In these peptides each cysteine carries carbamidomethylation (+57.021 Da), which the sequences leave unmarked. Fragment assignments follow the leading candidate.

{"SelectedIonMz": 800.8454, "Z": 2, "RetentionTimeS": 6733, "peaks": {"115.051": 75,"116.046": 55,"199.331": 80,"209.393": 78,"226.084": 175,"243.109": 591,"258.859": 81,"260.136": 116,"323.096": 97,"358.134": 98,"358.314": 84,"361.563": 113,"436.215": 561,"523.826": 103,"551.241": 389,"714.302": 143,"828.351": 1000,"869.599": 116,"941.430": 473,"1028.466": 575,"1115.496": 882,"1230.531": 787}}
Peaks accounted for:
226.084 → b3-NH3+
243.109 → b3+
358.134 → NQD internal
436.215 → y4+
551.241 → y5+
714.302 → y6+
828.351 → y7+
941.430 → y8+
1028.466 → y9+
1115.496 → y10+
1230.531 → y11+
Candidate: GANQDSSINYDSSSR
Certainty: 0.99
Modifications: none
Intensity explained: 85%
Bond coverage: 9 of 14
Protein: CopG family transcriptional regulator (EC547_02820, A0AB37V0A3)
Location: 66-80
Species: Helicobacter pylori
Observed mass: 1599.676 Da
Stretches of unproven order: G1-N3, S12-R15

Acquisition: The sample: organism: Helicobacter pylori. Protease: trypsin.